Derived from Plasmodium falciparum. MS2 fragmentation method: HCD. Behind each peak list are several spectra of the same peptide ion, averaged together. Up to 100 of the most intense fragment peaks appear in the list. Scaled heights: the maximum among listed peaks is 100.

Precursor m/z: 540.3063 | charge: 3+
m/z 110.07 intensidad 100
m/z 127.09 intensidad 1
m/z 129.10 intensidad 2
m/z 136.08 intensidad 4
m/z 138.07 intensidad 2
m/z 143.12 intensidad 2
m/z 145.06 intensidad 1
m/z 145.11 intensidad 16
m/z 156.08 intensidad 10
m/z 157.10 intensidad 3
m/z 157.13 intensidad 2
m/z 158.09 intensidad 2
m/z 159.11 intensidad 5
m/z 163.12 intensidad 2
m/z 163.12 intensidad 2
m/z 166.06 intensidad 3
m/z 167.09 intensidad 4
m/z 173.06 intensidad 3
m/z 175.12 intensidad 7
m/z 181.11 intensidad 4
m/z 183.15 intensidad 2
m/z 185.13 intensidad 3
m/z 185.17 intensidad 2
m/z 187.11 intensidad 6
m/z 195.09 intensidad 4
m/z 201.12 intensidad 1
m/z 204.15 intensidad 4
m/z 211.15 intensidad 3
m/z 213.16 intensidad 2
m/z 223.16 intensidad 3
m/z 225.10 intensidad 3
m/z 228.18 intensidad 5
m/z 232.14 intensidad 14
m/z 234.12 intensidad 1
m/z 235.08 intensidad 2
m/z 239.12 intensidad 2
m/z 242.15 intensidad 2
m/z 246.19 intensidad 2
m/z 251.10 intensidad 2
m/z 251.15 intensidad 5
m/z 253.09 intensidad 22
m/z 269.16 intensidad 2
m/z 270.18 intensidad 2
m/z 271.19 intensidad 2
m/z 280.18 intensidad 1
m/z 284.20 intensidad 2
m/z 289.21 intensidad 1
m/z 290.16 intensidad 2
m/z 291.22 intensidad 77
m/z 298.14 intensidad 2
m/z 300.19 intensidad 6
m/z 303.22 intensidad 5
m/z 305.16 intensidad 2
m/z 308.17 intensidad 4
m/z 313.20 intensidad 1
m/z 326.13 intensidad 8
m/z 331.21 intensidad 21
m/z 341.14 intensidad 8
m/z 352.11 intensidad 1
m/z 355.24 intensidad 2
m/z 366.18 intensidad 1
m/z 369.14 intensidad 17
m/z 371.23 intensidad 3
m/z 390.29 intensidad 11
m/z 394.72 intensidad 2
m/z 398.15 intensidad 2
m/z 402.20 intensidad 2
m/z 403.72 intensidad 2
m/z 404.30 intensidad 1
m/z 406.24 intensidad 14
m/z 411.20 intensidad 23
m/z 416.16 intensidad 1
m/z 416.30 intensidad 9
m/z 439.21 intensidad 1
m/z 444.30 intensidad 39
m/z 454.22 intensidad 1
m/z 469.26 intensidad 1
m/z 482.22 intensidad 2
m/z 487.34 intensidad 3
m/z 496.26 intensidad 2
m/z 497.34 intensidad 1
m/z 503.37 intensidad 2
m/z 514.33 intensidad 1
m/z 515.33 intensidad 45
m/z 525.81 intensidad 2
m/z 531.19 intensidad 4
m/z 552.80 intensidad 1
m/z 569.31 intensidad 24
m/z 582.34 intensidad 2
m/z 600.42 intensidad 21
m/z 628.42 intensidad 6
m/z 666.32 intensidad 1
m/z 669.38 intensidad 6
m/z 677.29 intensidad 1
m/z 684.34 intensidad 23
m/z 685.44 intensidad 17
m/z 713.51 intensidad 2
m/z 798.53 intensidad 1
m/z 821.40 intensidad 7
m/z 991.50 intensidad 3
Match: (+144.10)-SVLAIGIHDYDK(+144.10) [very high, 99%]
PTMs: an iTRAQ 4-plex tag on the N-terminus and an iTRAQ 4-plex tag on K12 | Formula: C68[13C]6H119N17[15N]2O21 | Theoretical neutral mass: 1617.8970 Da | Matched intensity: 75% | Bonds covered: 11 of 11
What each peak is:
110.07	imm(H)
291.22	y1
515.33	b4
444.30	b3
569.31	y3
411.20	y5 2+
684.34	y4
253.09	internal-HD
331.21	b2
600.42	a5
685.44	b6
145.11	whole tag
232.14	b1
406.24	y2
416.30	a3
821.40	y5
628.42	b5
303.22	a2
251.15	internal-IH
204.15	a1
136.08	imm(Y)
308.17	internal-GIH
531.19	internal-HDYD
487.34	a4
223.16	internal-IH-CO
185.13	internal-LA
991.50	y7
225.10	internal-HD-CO
402.20	y5-H2O 2+
242.15	internal-AIG
213.16	internal-VL
157.13	internal-LA-CO
525.81	b9 2+
284.20	internal-VLA
496.26	y7 2+
355.24	internal-LAIG
185.17	internal-VL-CO
366.18	internal-IHD
416.16	internal-HDY
313.20	b2-H2O
552.80	y8 2+
666.32	y4-H2O
798.53	b7